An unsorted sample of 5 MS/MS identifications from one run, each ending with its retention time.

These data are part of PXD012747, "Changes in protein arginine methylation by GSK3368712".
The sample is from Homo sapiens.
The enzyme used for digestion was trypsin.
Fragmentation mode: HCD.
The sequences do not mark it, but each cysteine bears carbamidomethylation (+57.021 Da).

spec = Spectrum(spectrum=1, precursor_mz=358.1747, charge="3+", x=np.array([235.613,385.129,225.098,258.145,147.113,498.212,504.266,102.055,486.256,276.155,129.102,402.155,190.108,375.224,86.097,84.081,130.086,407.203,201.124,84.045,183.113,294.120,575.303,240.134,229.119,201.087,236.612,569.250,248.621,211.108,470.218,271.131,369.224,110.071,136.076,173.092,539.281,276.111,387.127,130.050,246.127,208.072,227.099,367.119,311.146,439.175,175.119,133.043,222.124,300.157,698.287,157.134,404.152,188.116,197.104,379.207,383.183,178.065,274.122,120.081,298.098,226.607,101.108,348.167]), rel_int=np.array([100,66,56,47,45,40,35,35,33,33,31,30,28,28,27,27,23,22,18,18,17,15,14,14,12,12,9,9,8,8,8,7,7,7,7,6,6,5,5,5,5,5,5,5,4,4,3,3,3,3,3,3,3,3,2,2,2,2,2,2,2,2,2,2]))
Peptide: SHCIAEVEK
Confidence: 0.99
Ion assignments:
* 147.113 = y1
* 276.155 = y2
* 375.224 = y3
* 188.116 = y3(2+)
* 504.266 = y4
* 575.303 = y5
* 225.098 = b2
* 385.129 = b3
* 498.212 = b4
* 569.250 = b5
* 698.287 = b6
* 129.102 = y1-18
* 130.086 = y1-17
* 258.145 = y2-18
* 486.256 = y4-18
* 367.119 = b3-18
* 197.104 = a2
* 470.218 = a4
* 173.092 = internal AE-28
* 201.087 = internal AE
* 201.124 = internal EV-28
* 211.108 = internal EV-18
* 229.119 = internal EV
* 246.127 = internal CI-28
* 274.122 = internal CI
* 298.098 = internal HC
* 300.157 = internal AEV
* 84.045 = imm E-18
* 84.081 = imm K-17
* 86.097 = imm L/I
* 101.108 = imm K
* 102.055 = imm E
* 110.071 = imm H
* 133.043 = imm C(cam)
Elution time: 11.5 minutes

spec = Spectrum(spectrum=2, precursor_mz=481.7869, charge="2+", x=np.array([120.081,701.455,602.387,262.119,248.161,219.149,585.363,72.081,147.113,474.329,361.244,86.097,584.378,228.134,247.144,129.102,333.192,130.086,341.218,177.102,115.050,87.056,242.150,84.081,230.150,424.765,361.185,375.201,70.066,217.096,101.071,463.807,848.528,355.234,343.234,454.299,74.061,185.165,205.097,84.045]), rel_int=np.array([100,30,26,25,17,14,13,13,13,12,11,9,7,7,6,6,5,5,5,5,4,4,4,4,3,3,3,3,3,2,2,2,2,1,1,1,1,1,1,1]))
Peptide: GGFVQILTK
Confidence: 0.99
Ion assignments:
* 147.113 = y1
* 248.161 = y2
* 361.244 = y3
* 474.329 = y4
* 602.387 = y5
* 701.455 = y6
* 848.528 = y7
* 424.765 = y7(2+)
* 115.050 = b2
* 262.119 = b3
* 361.185 = b4
* 129.102 = y1-18
* 130.086 = y1-17
* 230.150 = y2-18
* 343.234 = y3-18
* 584.378 = y5-18
* 585.363 = y5-17
* 87.056 = a2
* 333.192 = a4
* 177.102 = internal GF-28
* 205.097 = internal GF
* 219.149 = internal FV-28
* 228.134 = internal VQ
* 242.150 = internal QI
* 247.144 = internal FV
* 341.218 = internal VQI
* 355.234 = internal QIL
* 375.201 = internal FVQ
* 454.299 = internal VQIL
* 72.081 = imm V
* 74.061 = imm T
* 84.045 = imm Q-17
* 84.081 = imm K-17
* 86.097 = imm L/I
* 101.071 = imm Q
* 120.081 = imm F
Elution time: 47.9 minutes

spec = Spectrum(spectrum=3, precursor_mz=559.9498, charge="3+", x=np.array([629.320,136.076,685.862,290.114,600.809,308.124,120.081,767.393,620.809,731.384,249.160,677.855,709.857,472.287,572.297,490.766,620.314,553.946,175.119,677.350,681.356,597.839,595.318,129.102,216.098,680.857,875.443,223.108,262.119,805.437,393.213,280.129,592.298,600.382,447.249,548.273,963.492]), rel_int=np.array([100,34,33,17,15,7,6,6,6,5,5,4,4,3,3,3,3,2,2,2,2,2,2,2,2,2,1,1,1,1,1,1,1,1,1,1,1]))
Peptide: GSYLGGYSAGR(+14.02)GIYSR
Confidence: 0.99
Ion assignments:
* 175.119 = y1
* 595.318 = y5
* 447.249 = y8(2+)
* 490.766 = y9(2+)
* 572.297 = y10(2+)
* 600.809 = y11(2+)
* 629.320 = y12(2+)
* 685.862 = y13(2+)
* 767.393 = y14(2+)
* 308.124 = b3
* 805.437 = y7-17
* 963.492 = y9-17
* 592.298 = y11-17(2+)
* 620.314 = y12-18(2+)
* 620.809 = y12-17(2+)
* 677.350 = y13-17(2+)
* 290.114 = b3-18
* 280.129 = a3
* 553.946 = p-18(3+)
* 216.098 = internal SAG
* 136.076 = imm Y
Elution time: 35.5 minutes

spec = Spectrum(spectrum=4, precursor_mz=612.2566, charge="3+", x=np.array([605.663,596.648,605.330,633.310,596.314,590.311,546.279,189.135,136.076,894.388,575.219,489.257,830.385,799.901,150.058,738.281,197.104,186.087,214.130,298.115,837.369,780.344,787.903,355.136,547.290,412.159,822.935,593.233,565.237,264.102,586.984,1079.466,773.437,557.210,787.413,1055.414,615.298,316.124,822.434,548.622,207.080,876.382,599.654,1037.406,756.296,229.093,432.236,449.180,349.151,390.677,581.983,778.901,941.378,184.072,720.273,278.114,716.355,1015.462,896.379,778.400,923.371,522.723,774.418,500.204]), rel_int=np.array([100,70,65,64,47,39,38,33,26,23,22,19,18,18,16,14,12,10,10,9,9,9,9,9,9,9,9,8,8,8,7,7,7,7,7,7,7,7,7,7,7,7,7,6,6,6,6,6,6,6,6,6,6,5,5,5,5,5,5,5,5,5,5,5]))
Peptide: GGGGSGGYYGQGGM(+15.99)SGGGWR(+14.02)
Confidence: 0.99
Ion assignments:
* 189.135 = y1
* 432.236 = y3
* 489.257 = y4
* 546.279 = y5
* 633.310 = y6
* 780.344 = y7
* 390.677 = y7(2+)
* 837.369 = y8
* 894.388 = y9
* 1079.466 = y11
* 229.093 = b4
* 316.124 = b5
* 593.233 = b8
* 756.296 = b9
* 941.378 = b11
* 1055.414 = b13
* 615.298 = y6-18
* 876.382 = y9-18
* 298.115 = b5-18
* 355.136 = b6-18
* 412.159 = b7-18
* 575.219 = b8-18
* 738.281 = b9-18
* 923.371 = b11-18
* 1037.406 = b13-18
* 565.237 = a8
* 278.114 = internal GGY
* 349.151 = internal YGQ
* 136.076 = imm Y
Elution time: 26.6 minutes

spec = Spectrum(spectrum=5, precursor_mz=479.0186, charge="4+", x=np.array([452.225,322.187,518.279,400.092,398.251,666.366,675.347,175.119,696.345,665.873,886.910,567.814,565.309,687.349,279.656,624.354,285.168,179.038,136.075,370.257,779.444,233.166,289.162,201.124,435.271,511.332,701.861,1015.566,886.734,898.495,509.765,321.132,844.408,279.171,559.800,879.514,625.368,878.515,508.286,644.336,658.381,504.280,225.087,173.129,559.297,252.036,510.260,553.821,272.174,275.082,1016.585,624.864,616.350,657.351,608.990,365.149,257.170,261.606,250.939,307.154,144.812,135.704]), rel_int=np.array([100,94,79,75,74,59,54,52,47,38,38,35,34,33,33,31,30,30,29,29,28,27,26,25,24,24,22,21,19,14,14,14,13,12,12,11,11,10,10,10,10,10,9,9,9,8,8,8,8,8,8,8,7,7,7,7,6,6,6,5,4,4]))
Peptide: RQLLNCLHVITLYNR
Confidence: 0.99
Ion assignments:
* 175.119 = y1
* 289.162 = y2
* 452.225 = y3
* 565.309 = y4
* 666.366 = y5
* 779.444 = y6
* 878.515 = y7
* 1015.566 = y8
* 508.286 = y8(2+)
* 701.861 = y11(2+)
* 285.168 = b2
* 398.251 = b3
* 511.332 = b4
* 625.368 = b5
* 898.495 = b7
* 518.279 = b8(2+)
* 567.814 = b9(2+)
* 624.354 = b10(2+)
* 509.765 = b8-17(2+)
* 559.297 = b9-17(2+)
* 665.873 = b11-18(2+)
* 257.170 = a2
* 370.257 = a3
* 275.082 = internal NC
* 136.075 = imm Y
* 559.800 = b9-17(2+) isotope
* 879.514 = y7 isotope
Elution time: 50.9 minutes